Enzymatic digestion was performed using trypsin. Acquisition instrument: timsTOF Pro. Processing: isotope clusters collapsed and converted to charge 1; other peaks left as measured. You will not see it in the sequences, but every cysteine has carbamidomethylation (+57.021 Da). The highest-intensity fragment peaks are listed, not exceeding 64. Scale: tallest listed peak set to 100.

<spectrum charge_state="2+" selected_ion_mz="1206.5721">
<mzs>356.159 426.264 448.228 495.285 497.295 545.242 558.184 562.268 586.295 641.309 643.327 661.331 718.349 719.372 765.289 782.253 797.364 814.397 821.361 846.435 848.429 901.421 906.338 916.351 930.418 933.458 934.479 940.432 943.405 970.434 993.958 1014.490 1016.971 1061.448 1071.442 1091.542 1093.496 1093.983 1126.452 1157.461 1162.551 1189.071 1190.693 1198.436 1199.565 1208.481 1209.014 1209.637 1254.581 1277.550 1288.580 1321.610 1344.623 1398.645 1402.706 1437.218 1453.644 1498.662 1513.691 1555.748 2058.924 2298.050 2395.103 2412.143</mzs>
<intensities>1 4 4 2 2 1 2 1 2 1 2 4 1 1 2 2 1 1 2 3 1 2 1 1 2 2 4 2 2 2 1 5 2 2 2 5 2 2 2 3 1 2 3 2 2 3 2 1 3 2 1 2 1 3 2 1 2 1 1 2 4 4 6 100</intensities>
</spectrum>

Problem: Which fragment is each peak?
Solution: 448.228 = y_3, 562.268 = y_4, 846.435 = y_7, 933.458 = y_8, 1091.542 = y_10, 1254.581 = y_11, 1398.645 = y_13, 993.958 = y_19²⁺, 1093.496 = y_21²⁺, 426.264 = b_4, 586.295 = b_5, 643.327 = b_6, 814.397 = b_8, 901.421 = b_9, 1014.490 = b_10, 1321.610 = b_13, 545.242 = y_4-NH3, 797.364 = b_8-NH3, 2412.143 = precursor

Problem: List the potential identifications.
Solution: ILQACGGNSLGSYSASQGVNCIR, very high

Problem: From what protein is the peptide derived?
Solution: Alanine aminotransferase 2 (Gpt2, Q8BGT5), residues 138 to 160.

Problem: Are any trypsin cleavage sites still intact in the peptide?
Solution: No, none.